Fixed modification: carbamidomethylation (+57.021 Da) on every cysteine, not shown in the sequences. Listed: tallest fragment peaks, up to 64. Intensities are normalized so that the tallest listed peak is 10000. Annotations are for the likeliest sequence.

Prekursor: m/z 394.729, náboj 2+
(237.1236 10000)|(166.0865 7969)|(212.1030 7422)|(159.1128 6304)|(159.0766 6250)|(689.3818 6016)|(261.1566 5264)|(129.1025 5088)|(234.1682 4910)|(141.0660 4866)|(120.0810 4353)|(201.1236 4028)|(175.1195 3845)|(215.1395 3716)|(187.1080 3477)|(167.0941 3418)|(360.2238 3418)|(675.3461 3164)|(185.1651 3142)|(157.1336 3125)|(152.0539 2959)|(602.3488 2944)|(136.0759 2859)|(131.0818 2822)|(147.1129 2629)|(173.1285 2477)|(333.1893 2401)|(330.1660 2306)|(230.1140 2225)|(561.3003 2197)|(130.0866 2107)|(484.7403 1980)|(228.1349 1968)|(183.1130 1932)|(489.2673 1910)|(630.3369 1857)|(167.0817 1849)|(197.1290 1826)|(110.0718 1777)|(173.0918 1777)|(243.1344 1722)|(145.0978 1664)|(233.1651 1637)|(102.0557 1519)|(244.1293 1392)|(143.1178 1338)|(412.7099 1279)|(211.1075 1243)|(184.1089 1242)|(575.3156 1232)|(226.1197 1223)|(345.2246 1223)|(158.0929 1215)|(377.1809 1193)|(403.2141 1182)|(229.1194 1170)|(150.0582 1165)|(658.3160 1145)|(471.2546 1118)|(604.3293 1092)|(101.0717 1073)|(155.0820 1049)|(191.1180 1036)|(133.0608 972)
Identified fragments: 147.11 -> y1, 261.16 -> y2, 360.22 -> y3, 489.27 -> y4, 602.35 -> y5, 689.38 -> y6, 187.11 -> b2, 129.10 -> y1-H2O, 130.09 -> y1-NH3, 244.13 -> y2-NH3, 471.25 -> y4-H2O, 159.11 -> a2, 330.17 -> internal SLE, 102.06 -> Imm-E
Candidates:
- VSLEVNK, 0.99
Chemical formula: C34H61N9O12
Bonds covered: 6 of 6
Precursor neutral mass: 787.443 Da
Order taken from the database: none

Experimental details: Protease used: trypsin. The instrument in this experiment was Q Exactive HF; ions were fragmented by HCD.